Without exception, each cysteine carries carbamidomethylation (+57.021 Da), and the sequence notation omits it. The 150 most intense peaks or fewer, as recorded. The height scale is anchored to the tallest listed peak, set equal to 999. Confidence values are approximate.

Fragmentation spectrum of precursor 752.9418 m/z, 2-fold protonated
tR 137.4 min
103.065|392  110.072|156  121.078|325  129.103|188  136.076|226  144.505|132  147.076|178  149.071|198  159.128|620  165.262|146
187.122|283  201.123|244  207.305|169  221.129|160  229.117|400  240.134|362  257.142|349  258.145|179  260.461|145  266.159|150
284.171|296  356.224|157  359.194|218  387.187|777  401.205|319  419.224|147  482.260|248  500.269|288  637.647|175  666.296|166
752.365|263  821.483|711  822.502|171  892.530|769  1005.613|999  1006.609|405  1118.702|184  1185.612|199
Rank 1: GTVEIIAPVELVHK - 90%
Calculated monoisotopic mass: 1503.8661 Da | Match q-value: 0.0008 | Order taken from the database: G1-E4, P8-V12, H13-K14
Peak annotations: immonium H (110.072); y1-18 (129.103); internal TV (201.123); internal VE (229.117); b3-18 (240.134); y2-18 (266.159); y2 (284.171); a4 (359.194); b4 (387.187); b5-18 (482.260); b5 (500.269); y7 (821.483); y8 (892.530); y9 (1005.613); y9 iso1 (1006.609); y10 (1118.702)

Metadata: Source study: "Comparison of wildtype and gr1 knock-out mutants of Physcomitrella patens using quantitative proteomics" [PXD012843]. The sample was taken from Physcomitrium patens. 15N metabolic labelling of protonema, mill homogenisation, SDS extraction, FASP tryptic digestion; nanoLC C18 50 cm gradient on Q Exactive Plus, positive mode, top-12 HCD data-dependent acquisition. The sample was digested using trypsin. The spectra were recorded with HCD fragmentation.